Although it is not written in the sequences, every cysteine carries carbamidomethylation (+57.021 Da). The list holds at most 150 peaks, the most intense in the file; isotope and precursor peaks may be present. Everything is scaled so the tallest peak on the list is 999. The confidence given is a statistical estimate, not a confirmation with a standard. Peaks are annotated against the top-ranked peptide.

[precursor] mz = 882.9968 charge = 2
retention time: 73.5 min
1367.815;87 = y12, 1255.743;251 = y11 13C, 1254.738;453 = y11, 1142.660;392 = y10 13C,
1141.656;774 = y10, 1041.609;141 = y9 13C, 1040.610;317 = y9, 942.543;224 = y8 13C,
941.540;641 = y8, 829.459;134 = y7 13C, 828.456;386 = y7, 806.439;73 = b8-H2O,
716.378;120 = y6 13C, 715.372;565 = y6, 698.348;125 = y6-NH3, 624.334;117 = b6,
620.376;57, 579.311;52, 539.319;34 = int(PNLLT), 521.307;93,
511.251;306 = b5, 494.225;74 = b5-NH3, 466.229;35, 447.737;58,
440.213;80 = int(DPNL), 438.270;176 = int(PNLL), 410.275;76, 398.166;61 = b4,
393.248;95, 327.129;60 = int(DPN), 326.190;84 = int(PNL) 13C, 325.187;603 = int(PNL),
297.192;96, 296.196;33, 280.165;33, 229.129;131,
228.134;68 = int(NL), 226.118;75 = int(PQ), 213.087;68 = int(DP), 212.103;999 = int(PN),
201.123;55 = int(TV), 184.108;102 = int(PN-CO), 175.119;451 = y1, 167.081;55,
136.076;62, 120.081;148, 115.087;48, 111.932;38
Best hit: ADPNLLTVILPQSLDR
How sure: 99%
Formula: C78H133N21O25
Error: +0.5 ppm
Species: Synechococcus elongatus
Observed mass: 1763.979 Da
Stretches of unproven order: A1-N4, P11-D15

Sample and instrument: Taxon: Synechococcus elongatus PCC 7942 = FACHB-805. The study examines how thylakoid membranes and photosynthetic complexes are formed in the cyanobacterium Synechococcus elongatus PCC 7942. Thylakoid biogenesis was modulated by light: cultures were grown 14 days under growth light or high light, then the high-light culture was moved to low light for 5 days. Thylakoid membrane proteomes were compared across these stages by label-free quantification. Enzyme used for proteolysis: trypsin. Which instrument? Q Exactive.